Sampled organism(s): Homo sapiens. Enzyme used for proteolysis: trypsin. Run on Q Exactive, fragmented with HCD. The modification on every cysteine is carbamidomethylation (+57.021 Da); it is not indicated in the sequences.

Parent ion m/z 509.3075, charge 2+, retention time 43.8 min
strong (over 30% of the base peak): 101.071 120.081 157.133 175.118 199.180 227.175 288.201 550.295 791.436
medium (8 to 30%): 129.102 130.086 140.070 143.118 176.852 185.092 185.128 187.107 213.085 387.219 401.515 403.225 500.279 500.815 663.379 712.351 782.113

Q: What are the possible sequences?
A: LLQLFVER
Reliability: 0.99

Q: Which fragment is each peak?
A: imm(Q) (101.071); imm(F) (120.081); y1+ (175.118); a2+ (199.180); b2+ (227.175); y6-H2O++ (387.219); y3+ (403.225); y4+ (550.295); y5+ (663.379); y6+ (791.436)

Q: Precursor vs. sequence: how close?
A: The theoretical m/z is 509.3082, which gives an error of -1.4 ppm.

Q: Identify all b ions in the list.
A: b2.

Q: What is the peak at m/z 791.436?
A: The m/z 791.436 peak is y6+, meaning the last 6 residues (QLFVER), charge 1+.